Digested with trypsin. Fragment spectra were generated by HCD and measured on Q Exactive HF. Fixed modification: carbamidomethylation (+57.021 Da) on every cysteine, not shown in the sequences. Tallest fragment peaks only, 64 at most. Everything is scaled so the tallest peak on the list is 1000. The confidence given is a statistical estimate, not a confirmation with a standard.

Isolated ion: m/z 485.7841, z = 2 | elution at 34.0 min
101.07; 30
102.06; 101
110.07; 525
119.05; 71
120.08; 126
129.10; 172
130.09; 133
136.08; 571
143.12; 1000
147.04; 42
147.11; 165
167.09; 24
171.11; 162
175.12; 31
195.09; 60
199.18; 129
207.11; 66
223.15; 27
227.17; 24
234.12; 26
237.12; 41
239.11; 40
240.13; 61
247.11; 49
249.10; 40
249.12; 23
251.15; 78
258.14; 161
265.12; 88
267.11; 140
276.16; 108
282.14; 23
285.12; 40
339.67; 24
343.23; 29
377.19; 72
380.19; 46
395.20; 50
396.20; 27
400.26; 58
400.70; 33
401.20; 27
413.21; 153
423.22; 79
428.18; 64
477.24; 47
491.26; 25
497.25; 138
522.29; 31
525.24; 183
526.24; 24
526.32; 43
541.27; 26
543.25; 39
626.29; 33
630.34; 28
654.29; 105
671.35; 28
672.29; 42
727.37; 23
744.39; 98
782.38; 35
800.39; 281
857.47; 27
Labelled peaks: 147.11 is y1 +K; 343.23 is y3 +PV; 400.26 is y4 +G; 630.34 is y6 +TE; 744.39 is y7 +N; 857.47 is y8 +L; 227.17 is b2 +LL; 129.10 is y1-H2O; 130.09 is y1-NH3; 727.37 is y7-NH3; 199.18 is a2; 102.06 is imm. E
First choice: LLNTEGPVK
Conf.: good, 90%
Modified residues: none | Monoisotopic mass: 969.5495 Da | Error: +4.3 ppm | Intensity explained: 16% | Observed mass: 969.554 Da